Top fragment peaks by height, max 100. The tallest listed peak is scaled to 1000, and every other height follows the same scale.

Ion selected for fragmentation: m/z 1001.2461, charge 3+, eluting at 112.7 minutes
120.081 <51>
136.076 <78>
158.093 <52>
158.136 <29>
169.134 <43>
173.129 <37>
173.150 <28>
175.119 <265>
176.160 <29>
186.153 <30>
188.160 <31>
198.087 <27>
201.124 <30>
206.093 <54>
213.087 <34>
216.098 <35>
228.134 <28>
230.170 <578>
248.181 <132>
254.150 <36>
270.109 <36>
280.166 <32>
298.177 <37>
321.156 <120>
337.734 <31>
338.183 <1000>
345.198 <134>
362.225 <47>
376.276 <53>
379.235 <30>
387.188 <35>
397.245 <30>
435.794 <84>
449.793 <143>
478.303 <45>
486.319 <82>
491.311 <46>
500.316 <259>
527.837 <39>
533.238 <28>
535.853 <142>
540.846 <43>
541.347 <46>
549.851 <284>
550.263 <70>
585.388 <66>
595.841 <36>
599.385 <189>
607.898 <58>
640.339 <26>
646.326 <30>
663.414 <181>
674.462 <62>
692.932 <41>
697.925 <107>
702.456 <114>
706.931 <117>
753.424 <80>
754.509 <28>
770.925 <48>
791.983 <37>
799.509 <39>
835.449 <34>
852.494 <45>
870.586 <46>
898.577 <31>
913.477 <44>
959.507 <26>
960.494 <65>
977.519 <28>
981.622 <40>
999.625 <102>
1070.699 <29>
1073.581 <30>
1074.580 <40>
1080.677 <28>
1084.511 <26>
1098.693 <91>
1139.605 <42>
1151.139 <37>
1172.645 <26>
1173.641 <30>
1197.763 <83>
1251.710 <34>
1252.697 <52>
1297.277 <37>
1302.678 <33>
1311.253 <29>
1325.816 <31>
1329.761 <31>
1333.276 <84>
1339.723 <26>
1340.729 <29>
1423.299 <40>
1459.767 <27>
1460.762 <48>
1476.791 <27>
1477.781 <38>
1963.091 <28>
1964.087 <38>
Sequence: [TMT6plex]-DK[TMT6plex]PVTVVQSIGTEVIGTLRPDYR
Confidence: 99%
Lower-ranked matches: -
Mods: a TMT 6/10/11-plex tag on the N-terminus and a TMT 6/10/11-plex tag on K2
Elemental formula: C128[13C]8H227N33[15N]2O40
Calculated monoisotopic mass: 3000.7014 Da
Precursor mass error: +5.0 ppm
Explained intensity: 69%
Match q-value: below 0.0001
Neutral mass: 3000.716 Da
Stretches of unproven order: T12-I15, G16-R19, P20-D21
Fragment assignments:
136.08  imm. Y
158.09  y1-17
173.13  int VT-28
175.12  y1
198.09  int QS-18
201.12  int VT
213.09  int PD
216.10  int QS
228.13  int VQ
230.17  whole tag
280.17  int PVT-18
298.18  int PVT
321.16  y2-17
338.18  y2
345.20  b1
387.19  int GTEV
397.25  int PVTV
449.79  b4^2
491.31  b5-18^2
500.32  b5^2
533.24  y4-17
540.85  b6-18^2
541.35  b6-18^2 isotope
549.85  b6^2
550.26  y4
599.39  b7^2
663.41  b8^2
674.46  a2
697.93  b9-18^2
702.46  b2
706.93  b9^2
791.98  b11^2
799.51  b3
870.59  a4
898.58  b4
959.51  y8-18
960.49  y8-17
977.52  y8
981.62  b5-18
999.63  b5
1070.70  a6
1073.58  y9-17
1074.58  y9-17 isotope
1080.68  b6-18
1098.69  b6
1172.65  y10-17
1173.64  y10-17 isotope
1197.76  b7
1325.82  b8
1459.77  y13-17
1476.79  y13

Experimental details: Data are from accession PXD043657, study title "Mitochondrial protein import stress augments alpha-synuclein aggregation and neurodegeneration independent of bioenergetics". Species: Mus musculus. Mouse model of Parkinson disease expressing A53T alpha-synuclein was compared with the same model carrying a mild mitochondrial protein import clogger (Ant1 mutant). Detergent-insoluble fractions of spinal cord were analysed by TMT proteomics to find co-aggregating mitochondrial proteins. Conditions of this sample: material: spinal cord, Triton X-100 insoluble fraction; extract: 0.5% Triton X-100 insoluble fraction. The protein sample was treated with trypsin for digestion. The spectra were recorded on Orbitrap Fusion Lumos.